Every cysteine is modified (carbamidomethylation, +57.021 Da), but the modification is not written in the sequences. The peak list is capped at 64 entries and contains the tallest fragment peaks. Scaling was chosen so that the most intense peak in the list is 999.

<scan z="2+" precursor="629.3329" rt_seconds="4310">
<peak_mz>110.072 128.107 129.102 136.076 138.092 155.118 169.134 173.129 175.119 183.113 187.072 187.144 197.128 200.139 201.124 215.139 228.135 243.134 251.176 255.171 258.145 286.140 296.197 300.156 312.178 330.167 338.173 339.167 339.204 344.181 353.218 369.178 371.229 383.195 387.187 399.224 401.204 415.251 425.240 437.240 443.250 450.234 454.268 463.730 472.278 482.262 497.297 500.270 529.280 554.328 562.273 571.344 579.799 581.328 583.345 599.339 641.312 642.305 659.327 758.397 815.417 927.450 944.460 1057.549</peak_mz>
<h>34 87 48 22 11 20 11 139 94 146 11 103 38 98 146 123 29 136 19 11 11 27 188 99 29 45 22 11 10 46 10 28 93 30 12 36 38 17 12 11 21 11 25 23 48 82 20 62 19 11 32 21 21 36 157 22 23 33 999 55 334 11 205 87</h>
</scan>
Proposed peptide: VTLEGVPSYHR (0.99)
Modified residues: none
Formula: C56H88N16O17
Precursor error: -0.1 ppm
Neutral mass: 1256.651 Da
Explained peaks:
- imm. H, 110.072
- imm. Y, 136.076
- VP-CO internal, 169.134
- a2, 173.129
- y1, 175.119
- b2-H2O, 183.113
- EG internal, 187.072
- TL-CO internal, 187.144
- VP internal, 197.128
- b2, 201.124
- TL internal, 215.139
- LE internal, 243.134
- EGV internal, 286.140
- b3-H2O, 296.197
- LEG internal, 300.156
- y2, 312.178
- y5^2+, 330.167
- TLE internal, 344.181
- EGVP internal, 383.195
- LEGV internal, 399.224
- TLEG internal, 401.204
- b4-H2O, 425.240
- b4, 443.250
- y8-H2O^2+, 463.730
- a5, 472.278
- b5-H2O, 482.262
- b5, 500.270
- y9^2+, 529.280
- y4, 562.273
- a6, 571.344
- y10^2+, 579.799
- b6-H2O, 581.328
- b6, 599.339
- y5-H2O, 641.312
- y5-NH3, 642.305
- y5, 659.327
- y6, 758.397
- y7, 815.417
- y8, 944.460
- y9, 1057.549

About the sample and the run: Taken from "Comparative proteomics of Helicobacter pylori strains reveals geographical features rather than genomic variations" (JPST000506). Recorded for this sample: organism: Helicobacter pylori. For digestion, trypsin was used.